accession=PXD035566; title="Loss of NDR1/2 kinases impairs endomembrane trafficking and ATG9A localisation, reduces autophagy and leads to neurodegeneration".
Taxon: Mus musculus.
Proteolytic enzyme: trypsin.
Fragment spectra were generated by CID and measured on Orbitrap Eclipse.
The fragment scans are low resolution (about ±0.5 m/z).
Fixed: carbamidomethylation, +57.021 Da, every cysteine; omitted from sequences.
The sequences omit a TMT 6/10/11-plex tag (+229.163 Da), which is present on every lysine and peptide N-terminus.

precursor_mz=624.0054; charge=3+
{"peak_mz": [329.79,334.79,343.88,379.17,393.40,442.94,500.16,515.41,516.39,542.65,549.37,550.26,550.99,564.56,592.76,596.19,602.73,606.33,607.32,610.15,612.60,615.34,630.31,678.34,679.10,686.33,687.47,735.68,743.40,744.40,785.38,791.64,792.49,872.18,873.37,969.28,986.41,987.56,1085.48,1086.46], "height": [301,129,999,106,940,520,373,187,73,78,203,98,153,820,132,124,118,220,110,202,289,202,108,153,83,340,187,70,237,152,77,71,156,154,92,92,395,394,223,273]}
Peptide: MTSHVVNEIDNILR (99%)
Chemical formula: C77[13C]4H137N22[15N]O25S
Explained intensity: 64%
Bonds covered: 10 of 13
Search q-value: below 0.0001
Source protein: Voltage-gated potassium channel subunit beta-1 (Kcnab1, P63143)
Position in protein: 377-390
Protein's organism: Mus musculus
Assignments: b4^2+ = 343.88, b5^2+ = 393.40, b6^2+ = 442.94, b7^2+ = 500.16, y4 = 515.41, y4 iso1 = 516.39, b3 = 549.37, b3 iso1 = 550.26, b8^2+ = 564.56, y10^2+ = 592.76, y5 = 630.31, b10^2+ = 678.34, b4 = 686.33, b4 iso1 = 687.47, b11^2+ = 735.68, y6 = 743.40, b5 = 785.38, b12^2+ = 791.64, y8 = 986.41, y9 = 1085.48